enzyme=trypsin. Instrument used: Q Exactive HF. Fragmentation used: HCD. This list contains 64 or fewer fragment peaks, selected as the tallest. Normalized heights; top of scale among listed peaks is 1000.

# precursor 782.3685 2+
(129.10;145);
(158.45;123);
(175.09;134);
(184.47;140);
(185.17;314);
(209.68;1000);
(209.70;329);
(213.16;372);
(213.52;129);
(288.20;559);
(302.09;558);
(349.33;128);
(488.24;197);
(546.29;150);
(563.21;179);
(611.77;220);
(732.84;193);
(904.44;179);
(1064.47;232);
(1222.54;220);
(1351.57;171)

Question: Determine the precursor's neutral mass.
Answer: Subtract 1.00728 from the m/z and multiply the result by 2: 1562.722 Da.

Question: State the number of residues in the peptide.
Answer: Peptide length = 13 residues.

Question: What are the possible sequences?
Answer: VLESAC(+57.02)KDDEELR
ID confidence: 99%

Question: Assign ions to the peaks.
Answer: 185.17 a2, 213.16 b2, 288.20 y2, 546.29 y4, 611.77 y10²⁺, 732.84 y12²⁺, 904.44 y7, 1064.47 y8, 1222.54 y10, 1351.57 y11

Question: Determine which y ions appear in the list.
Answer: y2, y4, y7, y8, y10, y11 and y12.

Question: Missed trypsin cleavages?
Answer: Yes, 1: after K7.